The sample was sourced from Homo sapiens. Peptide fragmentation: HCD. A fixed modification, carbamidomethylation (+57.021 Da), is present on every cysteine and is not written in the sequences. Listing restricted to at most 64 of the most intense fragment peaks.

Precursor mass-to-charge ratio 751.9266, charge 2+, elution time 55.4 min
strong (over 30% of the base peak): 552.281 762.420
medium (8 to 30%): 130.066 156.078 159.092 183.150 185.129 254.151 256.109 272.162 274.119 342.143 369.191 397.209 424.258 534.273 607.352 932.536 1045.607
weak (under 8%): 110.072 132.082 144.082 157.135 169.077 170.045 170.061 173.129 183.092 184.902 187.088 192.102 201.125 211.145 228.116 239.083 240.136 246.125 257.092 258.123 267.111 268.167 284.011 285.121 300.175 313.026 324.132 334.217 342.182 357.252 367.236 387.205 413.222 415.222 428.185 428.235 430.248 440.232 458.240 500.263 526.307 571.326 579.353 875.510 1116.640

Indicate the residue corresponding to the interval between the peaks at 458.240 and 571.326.
The two peaks differ by 113.086; this matches leucine or isoleucine (L/I), residue mass 113.084.

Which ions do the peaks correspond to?
156.08 -> y1 +H; 285.12 -> y2 +E; 342.14 -> y3 +G; 552.28 -> y5 +PL; 762.42 -> y7 +PL; 875.51 -> y8 +L; 932.54 -> y9 +G; 1045.61 -> y10 +L; 1116.64 -> y11 +A; 274.12 -> b2 +WS; 387.21 -> b3 +L; 458.24 -> b4 +A; 571.33 -> b5 +L; 267.11 -> y2-H2O; 324.13 -> y3-H2O; 534.27 -> y5-H2O; 256.11 -> b2-H2O; 369.19 -> b3-H2O; 440.23 -> b4-H2O; 246.13 -> a2; 430.25 -> a4; 157.14 -> internal-LA-CO; 173.13 -> internal-SL-CO; 183.15 -> internal-LP-CO; 185.13 -> internal-LA; 201.13 -> internal-SL; 211.15 -> internal-LP; 254.15 -> internal-SLA-H2O; 268.17 -> internal-GLP; 272.16 -> internal-SLA; 397.21 -> internal-PLGE; 607.35 -> internal-PLPLGE; 110.07 -> Imm-H; 159.09 -> Imm-W

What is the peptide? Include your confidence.
WSLALGLPLPLGEH
ID confidence: near certain